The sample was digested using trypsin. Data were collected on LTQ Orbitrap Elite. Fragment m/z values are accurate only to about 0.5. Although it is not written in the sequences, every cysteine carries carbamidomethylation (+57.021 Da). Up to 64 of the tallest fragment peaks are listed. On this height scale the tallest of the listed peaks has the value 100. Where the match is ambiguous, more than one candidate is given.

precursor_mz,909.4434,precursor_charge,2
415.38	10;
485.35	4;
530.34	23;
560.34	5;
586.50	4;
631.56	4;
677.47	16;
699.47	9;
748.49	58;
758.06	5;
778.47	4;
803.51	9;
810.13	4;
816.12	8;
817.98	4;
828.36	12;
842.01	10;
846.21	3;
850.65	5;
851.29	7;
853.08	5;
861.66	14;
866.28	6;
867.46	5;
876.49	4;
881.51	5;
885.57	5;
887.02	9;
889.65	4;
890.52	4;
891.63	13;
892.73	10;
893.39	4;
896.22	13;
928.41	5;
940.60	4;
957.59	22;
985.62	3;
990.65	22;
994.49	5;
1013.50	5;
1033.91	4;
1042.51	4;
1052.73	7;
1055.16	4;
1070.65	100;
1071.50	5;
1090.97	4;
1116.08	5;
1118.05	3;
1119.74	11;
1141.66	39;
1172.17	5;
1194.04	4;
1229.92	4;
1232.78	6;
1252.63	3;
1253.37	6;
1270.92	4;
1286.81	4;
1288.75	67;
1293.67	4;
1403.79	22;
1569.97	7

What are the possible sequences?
{"AADQAELEEIAFDPSLV": "99%"}

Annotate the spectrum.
[(1070.65, "b10"), (1288.75, "b12"), (748.49, "y7"), (1141.66, "b11"), (530.34, "y5"), (990.65, "y9"), (1403.79, "b13"), (957.59, "b9"), (677.47, "y6"), (861.66, "y8"), (828.36, "b8"), (1119.74, "y10"), (415.38, "y4"), (699.47, "b7"), (1052.73, "b10-18"), (1569.97, "b15-18"), (1232.78, "y11"), (1071.50, "b10 isotope"), (940.60, "b9-17"), (586.50, "b6")]

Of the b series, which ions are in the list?
b6, b7, b8, b9, b10, b11, b12 and b13.